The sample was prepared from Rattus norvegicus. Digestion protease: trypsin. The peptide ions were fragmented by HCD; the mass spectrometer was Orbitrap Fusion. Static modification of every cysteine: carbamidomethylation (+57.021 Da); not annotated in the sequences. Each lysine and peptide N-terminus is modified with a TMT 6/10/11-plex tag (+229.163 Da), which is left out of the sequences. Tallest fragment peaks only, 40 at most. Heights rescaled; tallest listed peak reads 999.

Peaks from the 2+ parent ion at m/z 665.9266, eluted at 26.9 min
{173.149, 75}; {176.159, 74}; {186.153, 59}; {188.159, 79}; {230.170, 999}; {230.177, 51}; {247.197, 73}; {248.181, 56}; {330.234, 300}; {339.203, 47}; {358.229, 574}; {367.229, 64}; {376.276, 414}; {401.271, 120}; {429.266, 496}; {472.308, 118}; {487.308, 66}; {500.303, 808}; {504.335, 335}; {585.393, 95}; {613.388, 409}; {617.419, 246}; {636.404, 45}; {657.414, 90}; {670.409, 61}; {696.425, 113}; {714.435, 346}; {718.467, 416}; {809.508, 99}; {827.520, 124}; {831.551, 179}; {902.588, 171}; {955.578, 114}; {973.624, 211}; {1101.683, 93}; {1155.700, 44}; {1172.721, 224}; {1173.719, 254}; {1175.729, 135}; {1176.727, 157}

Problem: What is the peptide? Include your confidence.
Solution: QAAITLQK
Estimated probability: 0.99
Other contenders: none

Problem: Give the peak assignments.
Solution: 376.276: y1 +K, 504.335: y2 +Q, 617.419: y3 +L, 718.467: y4 +T, 831.551: y5 +I, 902.588: y6 +A, 973.624: y7 +A, 358.229: b1 +Q, 429.266: b2 +A, 500.303: b3 +A, 613.388: b4 +I, 714.435: b5 +T, 827.520: b6 +L, 955.578: b7 +Q, 696.425: b5-H2O, 809.508: b6-H2O, 330.234: a1, 401.271: a2, 472.308: a3, 585.393: a4, 657.414: prec-NH3 2+, 230.170: cleaved tag

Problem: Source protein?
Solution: SID1 transmembrane family member 1 (Sidt1, Q6Q3F5), residues 243 to 250.

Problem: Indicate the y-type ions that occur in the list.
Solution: y1, y2, y3, y4, y5, y6 and y7.

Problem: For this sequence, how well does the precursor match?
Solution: Taking 665.9266 as the calculated m/z, the error equals 0.0 ppm.